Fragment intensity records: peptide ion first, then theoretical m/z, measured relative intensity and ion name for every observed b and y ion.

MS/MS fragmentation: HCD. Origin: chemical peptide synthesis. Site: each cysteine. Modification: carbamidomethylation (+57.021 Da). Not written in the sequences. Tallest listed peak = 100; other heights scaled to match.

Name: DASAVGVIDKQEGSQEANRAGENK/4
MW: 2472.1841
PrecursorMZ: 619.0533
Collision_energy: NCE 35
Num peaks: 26
131.081 30 y2++
147.113 100 y1
187.071 100 b2
261.156 43 y2
274.103 54 b3
345.140 32 b4
447.220 13 y4
501.230 11 b6
518.257 14 y5
587.610 22 y16+++
625.305 40 y17+++
630.800 41 y12++
658.328 28 y18+++
677.335 81 y19+++
695.321 44 y13++
710.358 42 y20+++
734.037 14 y21+++
759.351 35 y14++
788.401 35 y7
823.398 45 y15++
859.438 21 y8
880.912 64 y16++
937.454 56 y17++
988.481 26 y9
1015.499 37 y19++
1260.593 15 y12

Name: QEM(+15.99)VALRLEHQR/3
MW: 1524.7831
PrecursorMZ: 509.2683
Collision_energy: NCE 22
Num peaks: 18
175.119 2 y1
220.622 1 y3++
258.108 9 b2
303.178 1 y2
405.144 3 b3
419.736 14 y6++
440.236 9 y3
476.278 31 y7++
479.263 2 b8++
511.796 100 y8++
543.784 1 b9++
561.331 43 y9++
569.279 2 y4
634.848 54 y10++
676.343 1 b11++
682.363 2 y5
699.370 15 y11++
844.435 1 b7

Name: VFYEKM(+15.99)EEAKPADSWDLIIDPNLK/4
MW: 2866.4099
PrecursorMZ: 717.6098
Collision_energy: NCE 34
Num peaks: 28
147.113 9 y1
247.144 17 b2
260.197 8 y2
374.240 6 y3
410.207 4 b3
471.293 100 y4
539.250 5 b4
586.320 24 y5
636.302 1 b10++
667.345 3 b5
685.353 2 y18+++
699.404 58 y6
720.347 1 b12++
750.391 3 y13++
777.861 5 b13++
812.488 23 y7
814.380 2 b6
821.377 5 b14++
874.432 1 y22+++
925.572 5 y8
971.930 26 b16++
1027.526 2 y18++
1028.472 4 b17++
1040.599 4 y9
1072.466 3 b8
1143.503 6 b9
1271.598 5 b10
1384.678 1 y23++

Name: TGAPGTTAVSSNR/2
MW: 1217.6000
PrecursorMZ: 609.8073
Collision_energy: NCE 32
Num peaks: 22
159.076 21 b2
175.119 4 y1
230.114 10 b3
289.162 1 y2
327.166 2 b4
376.194 4 y3
384.188 3 b5
418.217 1 y8++
446.728 1 y9++
463.226 22 y4
495.254 100 y10++
530.773 7 y11++
562.294 20 y5
586.283 1 b7
633.331 19 y6
657.320 1 b8
734.379 23 y7
835.427 14 y8
892.448 23 y9
989.501 34 y10
1060.538 1 y11
1117.560 1 y12

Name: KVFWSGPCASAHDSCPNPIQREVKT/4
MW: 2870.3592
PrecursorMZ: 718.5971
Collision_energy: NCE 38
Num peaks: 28
120.066 33 y1
228.171 41 b2
248.160 35 y2
375.239 30 b3
485.788 23 y8++
561.318 17 b4
591.336 9 y10++
632.373 17 y5
648.350 13 b5
664.814 9 b12++
705.372 33 b6
722.327 26 b13++
760.431 64 y6
765.843 23 b14++
840.910 18 y14++
845.859 23 b15++
873.515 21 y7
919.944 6 y16++
951.406 14 b17++
955.463 7 y17++
962.455 7 b8
970.568 100 y8
1084.611 8 y9
1112.515 15 y20++
1156.031 15 y21++
1181.664 24 y10
1191.562 8 b11
1428.726 8 y12

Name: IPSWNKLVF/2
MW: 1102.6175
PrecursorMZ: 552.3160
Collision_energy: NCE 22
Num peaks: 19
166.086 22 y1
211.144 8 b2
265.155 11 y2
298.176 2 b3
363.700 1 b6++
420.242 6 b7++
447.248 2 y7++
469.777 47 b8++
484.255 1 b4
495.774 100 y8++
506.334 1 y4
598.298 1 b5
620.377 3 y5
726.393 6 b6
806.456 3 y6
839.477 14 b7
893.488 18 y7
938.546 20 b8
990.541 14 y8

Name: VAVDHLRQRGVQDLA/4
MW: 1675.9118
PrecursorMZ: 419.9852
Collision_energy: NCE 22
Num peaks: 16
171.113 5 b2
203.139 1 y2
270.181 1 b3
359.209 1 b9+++
385.208 1 b4
396.230 1 b7++
453.925 3 b12+++
492.267 100 b13+++
502.943 1 y13+++
522.267 1 b5
526.622 2 y14+++
529.962 3 b14+++
616.355 1 b11++
680.384 1 b12++
704.376 1 y12++
737.897 29 b13++

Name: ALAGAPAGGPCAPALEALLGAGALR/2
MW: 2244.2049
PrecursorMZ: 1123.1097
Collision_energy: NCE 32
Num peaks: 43
175.119 6 y1
185.128 8 b2
256.166 3 b3
288.203 3 y2
313.187 19 b4
359.240 2 y3
384.224 18 b5
416.262 11 y4
481.277 6 b6
487.299 6 y5
544.320 30 y6
552.314 4 b7
609.336 5 b8
626.375 1 y13++
657.404 17 y7
661.893 1 y14++
666.357 7 b9
763.410 1 b10
770.488 9 y8
790.435 10 y16++
818.946 3 y17++
841.525 17 y9
847.456 4 y18++
882.975 1 y19++
923.440 4 b11
931.501 81 y20++
967.020 6 y21++
970.568 14 y10
994.477 6 b12
1031.049 1 y23++
1083.652 9 y11
1154.689 5 y12
1162.567 1 b14
1251.742 100 y13
1275.651 1 b15
1322.779 14 y14
1482.810 4 y15
1579.862 25 y16
1636.884 13 y17
1693.905 17 y18
1764.943 5 y19
1861.995 26 y20
1990.054 1 y22